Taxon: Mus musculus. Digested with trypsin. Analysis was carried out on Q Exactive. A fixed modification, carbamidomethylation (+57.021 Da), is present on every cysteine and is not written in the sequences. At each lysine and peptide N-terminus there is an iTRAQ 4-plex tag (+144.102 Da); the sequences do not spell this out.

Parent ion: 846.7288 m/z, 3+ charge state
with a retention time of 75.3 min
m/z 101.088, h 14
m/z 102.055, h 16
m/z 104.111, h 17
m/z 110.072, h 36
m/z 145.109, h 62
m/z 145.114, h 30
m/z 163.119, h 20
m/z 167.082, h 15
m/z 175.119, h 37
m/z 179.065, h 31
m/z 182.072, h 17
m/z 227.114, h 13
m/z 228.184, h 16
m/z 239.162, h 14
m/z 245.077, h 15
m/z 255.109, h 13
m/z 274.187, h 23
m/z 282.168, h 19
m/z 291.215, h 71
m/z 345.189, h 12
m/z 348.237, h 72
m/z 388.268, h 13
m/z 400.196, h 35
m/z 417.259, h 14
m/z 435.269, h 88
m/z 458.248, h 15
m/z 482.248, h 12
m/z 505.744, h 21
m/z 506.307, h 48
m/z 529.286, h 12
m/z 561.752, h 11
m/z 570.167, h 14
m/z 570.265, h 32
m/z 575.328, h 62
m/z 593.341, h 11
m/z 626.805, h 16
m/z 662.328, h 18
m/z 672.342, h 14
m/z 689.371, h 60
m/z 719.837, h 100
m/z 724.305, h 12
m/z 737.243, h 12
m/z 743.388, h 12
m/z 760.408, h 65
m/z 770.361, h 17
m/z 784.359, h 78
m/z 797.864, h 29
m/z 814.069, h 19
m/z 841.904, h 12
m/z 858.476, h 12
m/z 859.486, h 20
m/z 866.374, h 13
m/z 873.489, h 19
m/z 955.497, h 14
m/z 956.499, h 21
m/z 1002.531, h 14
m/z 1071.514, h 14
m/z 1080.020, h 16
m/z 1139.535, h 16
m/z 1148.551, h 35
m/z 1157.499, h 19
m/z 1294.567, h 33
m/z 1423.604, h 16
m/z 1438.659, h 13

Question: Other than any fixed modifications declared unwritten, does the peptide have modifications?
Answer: Yes. To report: phosphorylation on S16.

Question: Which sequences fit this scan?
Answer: HAEQERDELADEIANS[Phospho]ASGK
How sure: almost certain, 98%

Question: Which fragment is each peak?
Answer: 719.837 (b11++); 435.269 (y3); 784.359 (b12++); 348.237 (y2); 291.215 (y1); 760.408 (y7-H3PO4); 575.328 (y5-H3PO4); 145.109 (intact tag); 689.371 (y6-H3PO4); 506.307 (y4); 110.072 (imm. H); 570.265 (b8++); 274.187 (y1-NH3); 505.744 (b7++); 814.069 (precursor-H3PO4+++); 873.489 (y8-H3PO4); 282.168 (b1); 662.328 (b10++); 102.055 (imm. E); 1080.020 (y19-H3PO4++); 626.805 (b9++); 245.077 (internal-DE); 1002.531 (y9-H3PO4); 417.259 (y3-H2O); 1438.659 (b11); 482.248 (b3); 345.189 (y6-H3PO4++); 561.752 (b8-NH3++)

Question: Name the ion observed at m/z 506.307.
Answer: The annotation at m/z 506.307 is y4, which stands for the last 4 residues (ASGK), charge 1+.